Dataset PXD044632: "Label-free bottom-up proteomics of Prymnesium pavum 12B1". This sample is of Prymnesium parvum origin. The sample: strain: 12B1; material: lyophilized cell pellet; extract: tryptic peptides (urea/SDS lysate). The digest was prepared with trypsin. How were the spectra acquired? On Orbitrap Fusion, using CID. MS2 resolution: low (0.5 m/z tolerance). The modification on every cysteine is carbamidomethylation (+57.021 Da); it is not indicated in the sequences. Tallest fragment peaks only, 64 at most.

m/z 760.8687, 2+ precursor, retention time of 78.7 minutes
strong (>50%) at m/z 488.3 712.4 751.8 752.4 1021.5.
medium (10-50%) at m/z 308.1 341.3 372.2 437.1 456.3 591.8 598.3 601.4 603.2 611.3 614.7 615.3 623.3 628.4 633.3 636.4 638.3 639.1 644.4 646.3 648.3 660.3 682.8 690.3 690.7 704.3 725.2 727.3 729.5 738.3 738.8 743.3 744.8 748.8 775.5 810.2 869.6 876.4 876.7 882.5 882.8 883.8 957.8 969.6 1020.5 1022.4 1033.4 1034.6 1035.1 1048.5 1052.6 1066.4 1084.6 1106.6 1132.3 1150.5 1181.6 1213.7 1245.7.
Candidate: FCEDSPALLGVGGAK (confidence 90%)
Modifications: only the fixed ones; Calculated monoisotopic mass: 1519.7341 Da; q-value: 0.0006; Protein: Uncharacterized protein (AB1Y20_012227, A0AB34IR80); Taxon: Prymnesium parvum; Observed mass: 1519.723 Da; Order not fixed by the main ion series: F1-C2, P6-L8, G10-K15
Assigned peaks: 751.8: parent-H2O²⁺, 488.3: y6, 1213.7: y13, 882.5: y10, 1084.6: y12, 1033.4: b9, 308.1: b2, 601.4: y7, 611.3: a5, 969.6: y11, 639.1: b5, 437.1: b3